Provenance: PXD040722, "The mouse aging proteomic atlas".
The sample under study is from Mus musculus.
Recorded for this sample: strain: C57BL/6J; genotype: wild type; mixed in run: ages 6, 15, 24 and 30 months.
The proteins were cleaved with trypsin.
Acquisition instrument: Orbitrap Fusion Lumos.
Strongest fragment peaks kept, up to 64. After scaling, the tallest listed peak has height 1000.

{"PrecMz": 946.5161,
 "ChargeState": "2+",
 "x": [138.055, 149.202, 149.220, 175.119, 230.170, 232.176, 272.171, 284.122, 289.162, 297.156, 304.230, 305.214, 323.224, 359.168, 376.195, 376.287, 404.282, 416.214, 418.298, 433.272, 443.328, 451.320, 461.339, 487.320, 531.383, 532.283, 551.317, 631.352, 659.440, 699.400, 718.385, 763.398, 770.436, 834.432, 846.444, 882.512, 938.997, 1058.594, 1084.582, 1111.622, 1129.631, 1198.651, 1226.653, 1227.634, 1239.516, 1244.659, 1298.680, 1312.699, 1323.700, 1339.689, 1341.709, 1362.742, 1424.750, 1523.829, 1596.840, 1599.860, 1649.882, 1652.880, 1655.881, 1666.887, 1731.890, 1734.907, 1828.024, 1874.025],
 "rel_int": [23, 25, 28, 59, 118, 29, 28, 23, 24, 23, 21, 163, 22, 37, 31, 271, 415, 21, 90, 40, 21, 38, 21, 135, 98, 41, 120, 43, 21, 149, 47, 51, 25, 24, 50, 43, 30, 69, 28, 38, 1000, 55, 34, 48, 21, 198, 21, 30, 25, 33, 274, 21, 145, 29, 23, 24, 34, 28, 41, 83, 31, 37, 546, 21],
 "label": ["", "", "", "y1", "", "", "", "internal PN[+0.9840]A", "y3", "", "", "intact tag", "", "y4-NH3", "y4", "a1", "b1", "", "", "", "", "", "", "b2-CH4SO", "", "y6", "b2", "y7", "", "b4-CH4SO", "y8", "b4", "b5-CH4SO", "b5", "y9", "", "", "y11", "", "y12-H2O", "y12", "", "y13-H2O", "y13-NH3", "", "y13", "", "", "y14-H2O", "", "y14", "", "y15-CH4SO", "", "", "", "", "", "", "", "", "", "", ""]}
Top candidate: [+304.2071]-VM[+15.9949]PN[+0.9840]AIVQSVGVSGGR (confidence 99%)
Modified residues: a TMTpro tag on the N-terminus, oxidation on M2 and deamidation on N4 | Share of listed intensity explained: 66% | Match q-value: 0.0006 | Stretches of unproven order: I6-V7, G11-V12